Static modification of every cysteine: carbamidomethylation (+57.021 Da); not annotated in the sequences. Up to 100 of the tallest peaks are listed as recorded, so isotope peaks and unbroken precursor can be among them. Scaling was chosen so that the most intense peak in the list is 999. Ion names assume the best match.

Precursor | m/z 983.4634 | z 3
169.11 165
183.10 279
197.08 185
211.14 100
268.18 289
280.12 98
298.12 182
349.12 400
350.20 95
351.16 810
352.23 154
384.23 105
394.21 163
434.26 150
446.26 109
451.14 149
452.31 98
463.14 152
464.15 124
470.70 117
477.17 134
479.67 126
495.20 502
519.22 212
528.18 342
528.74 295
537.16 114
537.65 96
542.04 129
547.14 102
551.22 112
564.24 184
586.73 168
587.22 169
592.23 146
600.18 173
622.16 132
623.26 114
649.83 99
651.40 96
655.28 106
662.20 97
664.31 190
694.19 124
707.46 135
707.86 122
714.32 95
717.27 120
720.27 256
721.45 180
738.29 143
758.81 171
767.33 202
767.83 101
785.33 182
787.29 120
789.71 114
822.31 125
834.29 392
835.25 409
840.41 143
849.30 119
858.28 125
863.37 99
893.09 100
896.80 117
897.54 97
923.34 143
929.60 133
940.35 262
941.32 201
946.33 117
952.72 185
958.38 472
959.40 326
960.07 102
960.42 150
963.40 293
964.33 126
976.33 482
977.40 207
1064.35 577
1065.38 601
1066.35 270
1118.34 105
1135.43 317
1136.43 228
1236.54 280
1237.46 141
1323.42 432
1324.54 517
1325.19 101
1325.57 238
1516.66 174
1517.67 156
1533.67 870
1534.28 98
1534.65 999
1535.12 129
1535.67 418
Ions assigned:
m/z 349.12: y3
m/z 463.14: y4
m/z 592.23: y5
m/z 720.27: y6
m/z 834.29: y7
m/z 963.40: y8
m/z 1064.35: y9
m/z 1135.43: y10
m/z 1236.54: y11
m/z 1323.42: y12
m/z 662.20: y12^2+
m/z 1533.67: y14
m/z 767.33: y14^2+
m/z 298.12: b3
m/z 600.18: b6
m/z 976.33: b10
m/z 946.33: y8-NH3
m/z 1516.66: y14-NH3
m/z 280.12: b3-H2O
m/z 495.20: b5-H2O
m/z 858.28: b9-NH3
m/z 958.38: b10-H2O
m/z 350.20: y3 isotope
m/z 959.40: b10-H2O isotope
m/z 964.33: y8 isotope
m/z 977.40: b10 isotope
m/z 1136.43: y10 isotope
m/z 1237.46: y11 isotope
m/z 1517.67: y14-NH3 isotope
Candidate: EPANTSSSTTPVATAPISTATENQENSSR
P(correct): 99%
Cleavages seen: 14 of 28
Protein match: Dihydrolipoamide acetyltransferase component of pyruvate dehydrogenase complex (Tery_1831, Q114I7)

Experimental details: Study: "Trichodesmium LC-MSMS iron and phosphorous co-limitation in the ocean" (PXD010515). Biological source: Trichodesmium erythraeum IMS101. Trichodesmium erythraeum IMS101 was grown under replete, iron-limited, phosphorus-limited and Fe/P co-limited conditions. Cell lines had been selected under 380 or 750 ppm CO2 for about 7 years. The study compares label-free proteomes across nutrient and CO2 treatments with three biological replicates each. Digestion protease: trypsin. Recorded on Orbitrap Fusion. Fragment m/z values are accurate only to about 0.5.